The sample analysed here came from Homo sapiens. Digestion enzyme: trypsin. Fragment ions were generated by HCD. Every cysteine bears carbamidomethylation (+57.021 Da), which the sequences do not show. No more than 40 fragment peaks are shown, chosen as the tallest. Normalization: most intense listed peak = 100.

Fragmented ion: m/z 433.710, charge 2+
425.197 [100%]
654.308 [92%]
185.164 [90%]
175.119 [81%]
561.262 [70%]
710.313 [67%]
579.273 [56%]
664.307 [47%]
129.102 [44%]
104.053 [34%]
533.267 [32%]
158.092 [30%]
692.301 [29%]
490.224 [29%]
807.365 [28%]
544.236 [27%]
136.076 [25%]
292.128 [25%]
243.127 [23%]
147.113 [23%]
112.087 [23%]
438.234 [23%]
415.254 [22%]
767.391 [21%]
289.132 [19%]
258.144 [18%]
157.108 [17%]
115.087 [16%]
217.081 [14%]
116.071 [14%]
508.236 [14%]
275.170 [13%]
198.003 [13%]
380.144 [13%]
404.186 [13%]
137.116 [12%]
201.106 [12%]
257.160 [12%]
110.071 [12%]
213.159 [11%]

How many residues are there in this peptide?
It contains 7 residues.

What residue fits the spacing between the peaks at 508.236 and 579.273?
Here the gap is 71.037, a match for alanine (A) with its residue mass of 71.037.

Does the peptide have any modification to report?
None.

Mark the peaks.
- 175.119: y1+
- 508.236: y4+
- 579.273: y5+
- 710.313: y6+
- 490.224: b4+
- 561.262: b5+
- 692.301: b6+
- 157.108: y1-H2O+
- 158.092: y1-NH3+
- 289.132: y2-NH3+
- 544.236: b5-NH3+
- 533.267: a5+
- 664.307: a6+
- 425.197: precursor-NH3++
- 104.053: imm M
- 112.087: imm R-NH3

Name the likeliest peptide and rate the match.
RMAMAMR
Confidence: confident

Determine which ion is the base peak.
The peak at m/z 425.197 comes from precursor-NH3++, that is, the whole peptide after loss of ammonia.

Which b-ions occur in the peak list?
b4, b5 and b6.

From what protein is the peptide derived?
E3 ubiquitin-protein ligase UBR4 (UBR4, Q5T4S7), residues 4794 to 4800.